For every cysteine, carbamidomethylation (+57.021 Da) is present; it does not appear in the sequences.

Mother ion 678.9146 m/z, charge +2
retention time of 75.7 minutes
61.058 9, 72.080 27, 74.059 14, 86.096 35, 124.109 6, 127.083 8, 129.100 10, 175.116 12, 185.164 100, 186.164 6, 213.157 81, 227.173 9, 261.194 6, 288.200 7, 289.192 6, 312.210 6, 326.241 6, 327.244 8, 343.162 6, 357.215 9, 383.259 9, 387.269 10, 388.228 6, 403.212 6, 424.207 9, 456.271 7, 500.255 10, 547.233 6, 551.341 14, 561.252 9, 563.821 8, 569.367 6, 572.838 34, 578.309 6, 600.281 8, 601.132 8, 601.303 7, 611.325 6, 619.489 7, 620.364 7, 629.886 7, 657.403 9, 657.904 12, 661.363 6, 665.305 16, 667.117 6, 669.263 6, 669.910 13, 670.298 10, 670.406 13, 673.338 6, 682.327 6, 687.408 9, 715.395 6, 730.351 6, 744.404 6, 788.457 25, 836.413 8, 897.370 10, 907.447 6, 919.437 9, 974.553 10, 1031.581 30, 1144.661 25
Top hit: VILGSVTEK(carb)VLR, 85%
Elemental formula: C60H109N17O18 | Theoretical neutral mass: 1355.8137 Da | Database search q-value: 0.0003 | Protein match: Universal stress protein (usp22, I3R9Q8) | Species: Haloferax mediterranei | Residues the ladder does not order: V1-I2, S5-V6, E8-K9
Peak assignments:
mz,ion
72.080,immonium V
74.059,immonium T
86.096,immonium L/I
175.116,y1
185.164,a2
213.157,b2
227.173,int IL
288.200,y2
326.241,b3
383.259,b4
387.269,y3
551.341,b6-H2O
563.821,y10-H2O²⁺
569.367,b6
572.838,y10²⁺
620.364,y11-H2O²⁺
669.910,parent-H2O²⁺
670.406,b7
687.408,y5
788.457,y6
974.553,y8
1031.581,y9
1144.661,y10

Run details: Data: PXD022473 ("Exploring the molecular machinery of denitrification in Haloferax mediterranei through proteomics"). Sample species: Haloferax mediterranei ATCC 33500. Sample conditions: strain: R-4 (ATCC 33500); material: membrane fraction (detergent micelles); genotype: wild type; treatment: anaerobic with 50 mM nitrate (denitrifying); time: 6 days anaerobic incubation; medium: 20% salt water with 0.5% yeast extract; extract: Triton X-100 solubilised membrane proteins; method: reversed-phase peptide LC, positive ESI QTOF, Auto MS/MS. Peptides were produced with trypsin as the protease. Note that fragmentation was by CID.